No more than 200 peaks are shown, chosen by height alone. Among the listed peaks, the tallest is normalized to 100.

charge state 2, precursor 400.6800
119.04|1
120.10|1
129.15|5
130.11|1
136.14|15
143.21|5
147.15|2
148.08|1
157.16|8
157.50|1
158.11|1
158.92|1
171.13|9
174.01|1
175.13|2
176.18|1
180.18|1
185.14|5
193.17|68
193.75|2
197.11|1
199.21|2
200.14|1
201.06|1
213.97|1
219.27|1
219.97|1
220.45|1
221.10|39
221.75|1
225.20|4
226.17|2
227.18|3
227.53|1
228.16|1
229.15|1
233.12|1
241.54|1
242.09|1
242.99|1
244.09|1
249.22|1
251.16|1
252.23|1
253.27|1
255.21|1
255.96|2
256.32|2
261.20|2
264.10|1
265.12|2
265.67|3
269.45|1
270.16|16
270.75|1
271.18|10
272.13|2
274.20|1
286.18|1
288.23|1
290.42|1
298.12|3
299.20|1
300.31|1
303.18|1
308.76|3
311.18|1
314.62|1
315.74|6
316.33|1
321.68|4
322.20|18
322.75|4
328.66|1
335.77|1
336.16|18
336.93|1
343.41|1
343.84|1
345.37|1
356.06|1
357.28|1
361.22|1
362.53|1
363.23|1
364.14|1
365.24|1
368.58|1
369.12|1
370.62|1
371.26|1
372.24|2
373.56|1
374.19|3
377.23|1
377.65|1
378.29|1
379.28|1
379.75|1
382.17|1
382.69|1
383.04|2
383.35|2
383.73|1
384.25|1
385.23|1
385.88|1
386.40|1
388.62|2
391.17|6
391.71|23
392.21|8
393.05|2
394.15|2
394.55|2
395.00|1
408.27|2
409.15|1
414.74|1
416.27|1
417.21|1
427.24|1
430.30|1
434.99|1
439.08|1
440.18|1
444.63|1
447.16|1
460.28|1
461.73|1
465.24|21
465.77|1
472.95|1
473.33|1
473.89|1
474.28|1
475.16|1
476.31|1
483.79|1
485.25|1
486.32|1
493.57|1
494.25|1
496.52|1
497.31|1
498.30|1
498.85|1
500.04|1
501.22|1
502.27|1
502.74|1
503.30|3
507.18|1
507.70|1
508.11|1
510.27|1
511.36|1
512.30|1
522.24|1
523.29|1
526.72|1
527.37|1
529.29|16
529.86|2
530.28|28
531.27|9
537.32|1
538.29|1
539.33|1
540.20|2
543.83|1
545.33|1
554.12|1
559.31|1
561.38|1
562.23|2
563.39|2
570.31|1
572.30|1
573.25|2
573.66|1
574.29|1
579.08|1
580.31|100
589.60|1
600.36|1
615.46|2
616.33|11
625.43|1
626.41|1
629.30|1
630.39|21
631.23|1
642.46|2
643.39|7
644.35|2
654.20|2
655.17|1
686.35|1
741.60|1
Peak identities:
147.15,y(1)
261.20,y(2)
408.27,y(3)
465.24,y(4)
580.31,y(5)
221.10,b(2)
336.16,b(3)
540.20,b(5)
654.20,b(6)
129.15,y(1)-H2O
391.17,y(3)-NH3
562.23,y(5)-H2O
193.17,a(2)
391.71,precursor-H2O²⁺
136.14,immonium Y
409.15,y(3)+i
Rank 1: GYDGFNK 0.99
Chemical formula: C36H49N9O12; Precursor error: -5.8 ppm; Bonds covered: 5 of 6; Taxon: Prymnesium parvum

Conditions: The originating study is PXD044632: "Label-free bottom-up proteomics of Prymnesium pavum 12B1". Taxonomy: Prymnesium parvum. Experimental condition: strain: 12B1; material: lyophilized cell pellet; extract: tryptic peptides (urea/SDS lysate). Enzyme: trypsin. Fragmentation by CID; spectra measured on Orbitrap Fusion. Expect fragment mass errors of up to 0.5 m/z.